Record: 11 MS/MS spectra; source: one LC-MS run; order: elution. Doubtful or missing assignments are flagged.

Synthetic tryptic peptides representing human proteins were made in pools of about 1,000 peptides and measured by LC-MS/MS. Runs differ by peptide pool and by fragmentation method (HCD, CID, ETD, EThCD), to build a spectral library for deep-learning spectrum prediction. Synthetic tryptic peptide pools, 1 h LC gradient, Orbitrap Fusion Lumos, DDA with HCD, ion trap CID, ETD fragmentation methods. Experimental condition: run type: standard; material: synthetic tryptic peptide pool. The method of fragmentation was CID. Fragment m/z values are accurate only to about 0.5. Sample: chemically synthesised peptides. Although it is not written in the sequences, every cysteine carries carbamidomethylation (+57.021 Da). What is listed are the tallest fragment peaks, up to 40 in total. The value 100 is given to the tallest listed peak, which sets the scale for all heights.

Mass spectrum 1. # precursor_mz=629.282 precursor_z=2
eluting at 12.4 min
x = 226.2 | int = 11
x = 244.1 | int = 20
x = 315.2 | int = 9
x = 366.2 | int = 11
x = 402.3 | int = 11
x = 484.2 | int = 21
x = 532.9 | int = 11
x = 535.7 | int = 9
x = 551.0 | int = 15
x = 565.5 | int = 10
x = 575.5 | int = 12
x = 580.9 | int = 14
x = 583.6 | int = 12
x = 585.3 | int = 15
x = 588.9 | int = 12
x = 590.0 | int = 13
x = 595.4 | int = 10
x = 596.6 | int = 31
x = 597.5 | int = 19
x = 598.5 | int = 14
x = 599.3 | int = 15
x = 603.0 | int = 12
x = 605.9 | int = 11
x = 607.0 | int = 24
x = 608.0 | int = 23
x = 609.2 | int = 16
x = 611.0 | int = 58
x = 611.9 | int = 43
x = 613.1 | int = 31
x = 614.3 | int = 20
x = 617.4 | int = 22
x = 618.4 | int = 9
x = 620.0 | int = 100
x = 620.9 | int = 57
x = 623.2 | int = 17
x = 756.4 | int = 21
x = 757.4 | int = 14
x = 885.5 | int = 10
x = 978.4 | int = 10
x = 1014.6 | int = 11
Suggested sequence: ENEEEPQSAPK (confidence 85%); or another sequence or form (confidence 15%)
Identified fragments:
mz,ion
315.2,y3
402.3,y4
756.4,y7
885.5,y8
484.2,b4-H2O
226.2,y2-H2O or b2-H2O
244.1,y2 or b2
1014.6,y9 or b9
620.0,precursor-H2O++

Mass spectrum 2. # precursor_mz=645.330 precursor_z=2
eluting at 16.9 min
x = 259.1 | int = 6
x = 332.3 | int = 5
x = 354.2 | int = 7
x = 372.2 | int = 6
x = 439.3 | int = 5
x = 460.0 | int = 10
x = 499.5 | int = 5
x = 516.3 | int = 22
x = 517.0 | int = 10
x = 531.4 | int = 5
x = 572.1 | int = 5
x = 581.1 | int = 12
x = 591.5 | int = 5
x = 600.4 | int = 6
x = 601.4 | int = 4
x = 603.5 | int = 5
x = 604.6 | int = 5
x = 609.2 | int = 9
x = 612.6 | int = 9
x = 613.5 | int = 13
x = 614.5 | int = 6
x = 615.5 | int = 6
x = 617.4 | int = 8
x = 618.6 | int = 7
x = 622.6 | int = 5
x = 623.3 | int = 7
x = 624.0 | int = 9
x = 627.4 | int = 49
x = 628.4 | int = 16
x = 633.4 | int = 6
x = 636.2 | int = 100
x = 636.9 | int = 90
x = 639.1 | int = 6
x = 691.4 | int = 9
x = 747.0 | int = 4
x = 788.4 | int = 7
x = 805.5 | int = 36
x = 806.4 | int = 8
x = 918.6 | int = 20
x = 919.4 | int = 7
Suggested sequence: EEIINCAQGKK (confidence 99%)
Identified fragments:
mz,ion
332.3,y3
531.4,y5
691.4,y6
805.5,y7
918.6,y8
460.0,y8++
516.3,y9++
581.1,y10++
259.1,b2
372.2,b3
788.4,y7-NH3
354.2,b3-H2O
636.2,precursor-H2O++
806.4,y7 iso1
919.4,y8 iso1

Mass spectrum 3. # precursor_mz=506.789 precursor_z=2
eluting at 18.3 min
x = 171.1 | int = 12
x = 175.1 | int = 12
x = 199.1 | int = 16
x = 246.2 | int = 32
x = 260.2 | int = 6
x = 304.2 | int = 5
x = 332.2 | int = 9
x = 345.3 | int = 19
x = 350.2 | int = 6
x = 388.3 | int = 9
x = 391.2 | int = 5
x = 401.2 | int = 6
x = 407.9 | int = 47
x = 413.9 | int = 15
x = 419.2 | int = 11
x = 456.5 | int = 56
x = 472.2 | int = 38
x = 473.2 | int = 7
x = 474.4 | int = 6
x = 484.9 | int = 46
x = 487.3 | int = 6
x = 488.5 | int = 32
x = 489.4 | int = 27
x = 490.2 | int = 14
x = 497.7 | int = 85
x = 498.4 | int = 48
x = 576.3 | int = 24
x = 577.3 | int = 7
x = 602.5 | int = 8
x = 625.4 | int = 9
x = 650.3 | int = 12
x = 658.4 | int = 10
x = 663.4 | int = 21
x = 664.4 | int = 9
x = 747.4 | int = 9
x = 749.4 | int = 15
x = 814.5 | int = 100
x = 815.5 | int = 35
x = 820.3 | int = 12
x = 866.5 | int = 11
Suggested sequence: none found

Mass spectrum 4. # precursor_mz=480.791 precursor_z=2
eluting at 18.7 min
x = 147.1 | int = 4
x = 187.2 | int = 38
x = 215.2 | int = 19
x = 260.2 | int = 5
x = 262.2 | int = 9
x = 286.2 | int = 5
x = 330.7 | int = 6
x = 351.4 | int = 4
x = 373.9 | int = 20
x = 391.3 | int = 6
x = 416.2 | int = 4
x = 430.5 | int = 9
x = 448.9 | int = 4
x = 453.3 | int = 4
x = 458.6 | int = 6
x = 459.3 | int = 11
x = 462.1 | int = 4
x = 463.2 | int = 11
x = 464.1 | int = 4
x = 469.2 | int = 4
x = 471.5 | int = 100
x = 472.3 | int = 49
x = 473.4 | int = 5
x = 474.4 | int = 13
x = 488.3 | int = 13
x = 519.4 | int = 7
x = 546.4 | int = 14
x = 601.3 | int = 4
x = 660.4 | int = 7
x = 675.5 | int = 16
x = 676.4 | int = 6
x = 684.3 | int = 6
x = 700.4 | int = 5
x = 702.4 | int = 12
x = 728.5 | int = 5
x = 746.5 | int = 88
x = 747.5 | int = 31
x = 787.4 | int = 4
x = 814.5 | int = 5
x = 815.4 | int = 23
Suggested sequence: TLAESLKAK (confidence 90%)
Identified fragments:
mz,ion
147.1,y1
459.3,y4
546.4,y5
675.5,y6
746.5,y7
373.9,y7++
430.5,y8++
215.2,b2
286.2,b3
814.5,b8
728.5,y7-H2O
187.2,a2
474.4,a5
471.5,precursor-H2O++
676.4,y6 iso1
747.5,y7 iso1

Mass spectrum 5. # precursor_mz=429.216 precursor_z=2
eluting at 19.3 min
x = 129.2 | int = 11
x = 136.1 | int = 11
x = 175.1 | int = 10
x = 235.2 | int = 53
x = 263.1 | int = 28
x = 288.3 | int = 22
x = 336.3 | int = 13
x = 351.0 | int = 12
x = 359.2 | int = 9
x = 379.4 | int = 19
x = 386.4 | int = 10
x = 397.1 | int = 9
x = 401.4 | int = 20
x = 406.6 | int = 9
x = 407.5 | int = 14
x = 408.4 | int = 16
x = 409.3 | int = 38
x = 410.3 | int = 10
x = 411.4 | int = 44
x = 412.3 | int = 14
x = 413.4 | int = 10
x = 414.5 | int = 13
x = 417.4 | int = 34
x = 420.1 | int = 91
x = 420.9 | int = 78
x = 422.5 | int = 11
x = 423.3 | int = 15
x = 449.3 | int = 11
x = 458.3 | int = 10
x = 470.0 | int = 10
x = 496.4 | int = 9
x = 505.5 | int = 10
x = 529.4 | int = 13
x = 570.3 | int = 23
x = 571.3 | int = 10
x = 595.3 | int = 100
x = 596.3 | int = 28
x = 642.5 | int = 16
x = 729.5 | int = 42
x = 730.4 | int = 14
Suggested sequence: unknown

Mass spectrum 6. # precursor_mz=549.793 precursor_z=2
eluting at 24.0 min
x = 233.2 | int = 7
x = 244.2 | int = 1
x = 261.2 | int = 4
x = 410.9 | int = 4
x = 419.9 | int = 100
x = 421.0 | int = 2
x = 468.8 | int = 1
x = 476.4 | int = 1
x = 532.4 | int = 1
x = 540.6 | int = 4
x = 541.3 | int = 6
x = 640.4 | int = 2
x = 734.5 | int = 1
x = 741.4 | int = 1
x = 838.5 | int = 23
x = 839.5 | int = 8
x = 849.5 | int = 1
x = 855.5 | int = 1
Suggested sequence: FLPTVCHPK (confidence 98%)
Identified fragments:
mz,ion
244.2,y2
838.5,y7
419.9,y7++
261.2,b2
855.5,b7
410.9,y7-H2O++
233.2,a2
839.5,y7 iso1

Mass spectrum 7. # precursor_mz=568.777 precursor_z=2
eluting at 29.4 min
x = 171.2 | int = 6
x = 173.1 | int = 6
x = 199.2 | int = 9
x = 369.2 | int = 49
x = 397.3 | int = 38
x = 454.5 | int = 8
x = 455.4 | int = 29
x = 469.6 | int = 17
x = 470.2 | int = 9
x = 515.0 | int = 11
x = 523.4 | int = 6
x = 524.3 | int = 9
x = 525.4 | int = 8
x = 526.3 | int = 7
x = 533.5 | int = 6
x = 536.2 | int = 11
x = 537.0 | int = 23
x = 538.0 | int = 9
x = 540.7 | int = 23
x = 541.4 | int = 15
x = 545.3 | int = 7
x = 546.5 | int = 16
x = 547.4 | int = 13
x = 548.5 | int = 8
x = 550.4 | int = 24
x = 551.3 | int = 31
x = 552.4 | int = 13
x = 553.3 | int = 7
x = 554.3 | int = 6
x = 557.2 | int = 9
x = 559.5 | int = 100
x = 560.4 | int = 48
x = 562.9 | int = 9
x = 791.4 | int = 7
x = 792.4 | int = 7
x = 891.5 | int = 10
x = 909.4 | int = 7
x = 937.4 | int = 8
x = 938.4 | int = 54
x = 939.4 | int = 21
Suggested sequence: no reliable match

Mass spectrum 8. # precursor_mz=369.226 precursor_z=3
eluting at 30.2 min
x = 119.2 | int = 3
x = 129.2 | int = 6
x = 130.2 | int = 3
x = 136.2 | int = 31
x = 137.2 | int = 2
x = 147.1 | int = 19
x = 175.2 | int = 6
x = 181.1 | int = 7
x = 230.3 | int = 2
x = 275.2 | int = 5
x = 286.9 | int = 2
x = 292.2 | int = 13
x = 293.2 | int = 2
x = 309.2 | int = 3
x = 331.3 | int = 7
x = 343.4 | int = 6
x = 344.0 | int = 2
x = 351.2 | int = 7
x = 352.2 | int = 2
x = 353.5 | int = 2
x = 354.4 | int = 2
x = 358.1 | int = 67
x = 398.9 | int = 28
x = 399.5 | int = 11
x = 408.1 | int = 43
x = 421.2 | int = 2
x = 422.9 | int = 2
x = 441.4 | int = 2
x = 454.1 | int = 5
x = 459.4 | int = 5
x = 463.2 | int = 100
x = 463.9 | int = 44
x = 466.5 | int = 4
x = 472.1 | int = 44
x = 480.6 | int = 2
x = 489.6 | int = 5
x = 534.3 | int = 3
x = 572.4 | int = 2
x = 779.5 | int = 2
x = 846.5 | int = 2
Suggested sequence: YQELLKAIK (confidence 99%)
Identified fragments:
mz,ion
147.1,y1
331.3,y3
459.4,y4
230.3,y4++
572.4,y5
286.9,y5++
343.4,y6++
408.1,y7++
472.1,y8++
292.2,b2
421.2,b3
534.3,b4
846.5,b7
398.9,y7-H2O++
275.2,b2-NH3
136.2,imm(Y)

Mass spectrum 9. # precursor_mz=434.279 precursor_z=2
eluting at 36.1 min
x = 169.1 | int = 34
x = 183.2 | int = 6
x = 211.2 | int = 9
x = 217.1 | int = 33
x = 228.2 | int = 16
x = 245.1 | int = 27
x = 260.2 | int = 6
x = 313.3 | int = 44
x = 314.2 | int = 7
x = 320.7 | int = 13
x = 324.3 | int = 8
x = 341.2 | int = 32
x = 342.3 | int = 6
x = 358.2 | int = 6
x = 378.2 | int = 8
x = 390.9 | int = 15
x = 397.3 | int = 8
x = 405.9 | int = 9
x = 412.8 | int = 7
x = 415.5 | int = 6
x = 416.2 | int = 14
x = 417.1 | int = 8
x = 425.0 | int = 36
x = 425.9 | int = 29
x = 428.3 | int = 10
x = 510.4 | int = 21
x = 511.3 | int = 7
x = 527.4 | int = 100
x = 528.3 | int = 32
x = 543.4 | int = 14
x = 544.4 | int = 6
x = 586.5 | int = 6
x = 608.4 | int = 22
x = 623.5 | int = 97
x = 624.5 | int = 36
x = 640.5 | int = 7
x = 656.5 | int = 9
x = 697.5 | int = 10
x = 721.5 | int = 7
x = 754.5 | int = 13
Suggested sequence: LMLLHIK (confidence 95%)
Identified fragments:
mz,ion
260.2,y2
397.3,y3
510.4,y4
623.5,y5
754.5,y6
245.1,b2
358.2,b3
608.4,b5
721.5,b6
228.2,b2-NH3
217.1,a2
425.0,precursor-H2O++
511.3,y4 iso1
624.5,y5 iso1

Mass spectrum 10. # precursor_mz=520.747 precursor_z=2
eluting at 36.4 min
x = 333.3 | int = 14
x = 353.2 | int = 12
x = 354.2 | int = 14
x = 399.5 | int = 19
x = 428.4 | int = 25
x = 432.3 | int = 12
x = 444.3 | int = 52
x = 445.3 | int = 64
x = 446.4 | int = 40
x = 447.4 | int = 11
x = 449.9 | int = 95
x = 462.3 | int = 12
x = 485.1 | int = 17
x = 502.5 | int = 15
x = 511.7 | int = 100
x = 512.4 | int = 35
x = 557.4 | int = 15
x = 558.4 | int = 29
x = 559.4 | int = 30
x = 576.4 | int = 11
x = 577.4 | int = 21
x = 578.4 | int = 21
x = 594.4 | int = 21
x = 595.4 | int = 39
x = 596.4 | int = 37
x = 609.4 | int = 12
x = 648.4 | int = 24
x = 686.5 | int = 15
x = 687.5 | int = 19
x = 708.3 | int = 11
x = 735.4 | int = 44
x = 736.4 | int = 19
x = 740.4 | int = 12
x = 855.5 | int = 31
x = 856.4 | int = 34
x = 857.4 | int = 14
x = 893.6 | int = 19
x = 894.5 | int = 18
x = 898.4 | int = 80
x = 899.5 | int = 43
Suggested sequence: ALDM(+15.99)FNWK (confidence 90%)
Identified fragments:
mz,ion
333.3,y2
856.4,y6
708.3,b6
576.4,b5-H2O or y4-H2O
594.4,y4 or b5
511.7,precursor-H2O++
857.4,y6 iso1

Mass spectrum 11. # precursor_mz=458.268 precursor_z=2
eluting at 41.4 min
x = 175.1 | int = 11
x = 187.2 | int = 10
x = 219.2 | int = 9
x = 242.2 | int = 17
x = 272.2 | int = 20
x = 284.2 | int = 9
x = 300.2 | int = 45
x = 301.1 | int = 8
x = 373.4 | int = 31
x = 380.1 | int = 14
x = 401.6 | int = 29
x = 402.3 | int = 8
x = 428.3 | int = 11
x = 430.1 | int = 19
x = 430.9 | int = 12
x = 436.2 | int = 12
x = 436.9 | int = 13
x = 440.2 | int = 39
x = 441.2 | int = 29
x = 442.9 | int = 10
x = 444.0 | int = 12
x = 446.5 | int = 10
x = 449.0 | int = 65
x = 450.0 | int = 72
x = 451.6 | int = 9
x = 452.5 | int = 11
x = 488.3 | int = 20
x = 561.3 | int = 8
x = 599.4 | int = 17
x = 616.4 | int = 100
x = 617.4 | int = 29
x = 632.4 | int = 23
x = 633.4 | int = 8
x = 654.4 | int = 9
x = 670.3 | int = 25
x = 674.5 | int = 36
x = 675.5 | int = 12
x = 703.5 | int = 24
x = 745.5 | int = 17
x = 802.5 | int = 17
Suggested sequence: no confident match